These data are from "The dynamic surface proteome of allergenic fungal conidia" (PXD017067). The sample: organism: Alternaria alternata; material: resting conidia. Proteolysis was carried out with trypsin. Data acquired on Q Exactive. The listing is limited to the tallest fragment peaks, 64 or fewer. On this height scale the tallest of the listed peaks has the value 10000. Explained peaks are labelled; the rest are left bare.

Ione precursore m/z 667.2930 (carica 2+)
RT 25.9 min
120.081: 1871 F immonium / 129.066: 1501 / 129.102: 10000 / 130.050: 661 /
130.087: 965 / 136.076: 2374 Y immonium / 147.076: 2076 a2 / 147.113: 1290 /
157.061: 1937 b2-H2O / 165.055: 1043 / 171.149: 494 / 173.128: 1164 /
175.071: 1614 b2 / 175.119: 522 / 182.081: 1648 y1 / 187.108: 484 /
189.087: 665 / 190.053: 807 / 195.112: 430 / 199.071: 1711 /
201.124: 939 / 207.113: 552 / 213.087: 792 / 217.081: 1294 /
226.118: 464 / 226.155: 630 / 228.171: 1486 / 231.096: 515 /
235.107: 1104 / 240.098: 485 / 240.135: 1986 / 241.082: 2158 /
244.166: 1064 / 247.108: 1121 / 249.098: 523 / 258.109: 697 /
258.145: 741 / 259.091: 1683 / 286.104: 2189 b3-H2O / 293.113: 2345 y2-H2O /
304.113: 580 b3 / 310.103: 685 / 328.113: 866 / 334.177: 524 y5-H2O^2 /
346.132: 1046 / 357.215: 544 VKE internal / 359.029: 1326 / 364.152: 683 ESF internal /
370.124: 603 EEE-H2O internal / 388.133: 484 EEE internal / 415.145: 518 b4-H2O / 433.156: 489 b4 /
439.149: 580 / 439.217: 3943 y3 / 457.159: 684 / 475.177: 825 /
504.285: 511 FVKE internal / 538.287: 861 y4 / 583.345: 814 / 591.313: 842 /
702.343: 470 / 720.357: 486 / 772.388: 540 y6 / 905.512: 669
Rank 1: SSEEESFVKEY, 99%
Backbone bonds with an ion: 7 of 10 | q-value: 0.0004 | Residues the ladder does not order: S6-F7, K9-E10